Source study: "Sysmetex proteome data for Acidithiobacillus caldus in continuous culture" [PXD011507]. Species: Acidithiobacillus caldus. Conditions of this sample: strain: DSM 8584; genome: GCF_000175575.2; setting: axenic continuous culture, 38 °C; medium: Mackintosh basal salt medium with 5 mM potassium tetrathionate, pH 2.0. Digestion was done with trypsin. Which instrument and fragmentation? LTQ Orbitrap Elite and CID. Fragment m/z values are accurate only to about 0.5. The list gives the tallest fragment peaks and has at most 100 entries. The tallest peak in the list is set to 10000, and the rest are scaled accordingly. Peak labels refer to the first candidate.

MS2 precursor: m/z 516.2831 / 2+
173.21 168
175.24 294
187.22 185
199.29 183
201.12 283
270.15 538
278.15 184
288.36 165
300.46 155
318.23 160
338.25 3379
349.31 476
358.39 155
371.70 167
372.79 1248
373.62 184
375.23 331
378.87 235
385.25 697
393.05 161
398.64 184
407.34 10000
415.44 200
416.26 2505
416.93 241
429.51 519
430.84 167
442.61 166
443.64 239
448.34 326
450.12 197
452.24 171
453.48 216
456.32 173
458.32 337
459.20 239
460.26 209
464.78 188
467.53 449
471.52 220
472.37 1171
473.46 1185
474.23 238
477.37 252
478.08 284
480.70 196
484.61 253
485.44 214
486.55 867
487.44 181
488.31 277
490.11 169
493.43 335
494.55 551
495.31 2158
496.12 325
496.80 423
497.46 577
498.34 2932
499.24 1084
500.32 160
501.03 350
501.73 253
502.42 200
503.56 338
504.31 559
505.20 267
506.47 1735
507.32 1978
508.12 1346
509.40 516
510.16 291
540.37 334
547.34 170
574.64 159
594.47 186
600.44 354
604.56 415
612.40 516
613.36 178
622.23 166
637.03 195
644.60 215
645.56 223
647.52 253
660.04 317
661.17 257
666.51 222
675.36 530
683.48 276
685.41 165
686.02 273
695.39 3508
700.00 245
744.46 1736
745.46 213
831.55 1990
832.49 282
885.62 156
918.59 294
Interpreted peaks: 349.31 is y3+ | 448.34 is y4+ | 647.52 is y6+ | 744.46 is y7+ | 372.79 is y7++ | 831.55 is y8+ | 416.26 is y8++ | 918.59 is y9+ | 201.12 is b2+ | 385.25 is b4+ | 683.48 is b7+ | 407.34 is y8-H2O++ | 270.15 is b3-H2O+ | 495.31 is b5-H2O+ | 507.32 is precursor-H2O++ | 496.12 is b5-H2O+ 13C | 745.46 is y7+ 13C | 832.49 is y8+ 13C
Call: LSSPQAVAMK
Confidence: near certain
Modified residues: none | Formula: C44H78N12O14S | Calculated monoisotopic mass: 1030.5481 Da | Intensity explained: 41% | Bond coverage: 6 of 9 | Source protein: Small ribosomal subunit protein uS5 (rpsE, A0A1E7YTW7) | Taxon: Acidithiobacillus caldus | Measured neutral mass: 1030.552 Da | Residues whose order the peaks leave open: Q5-A6, A8-K10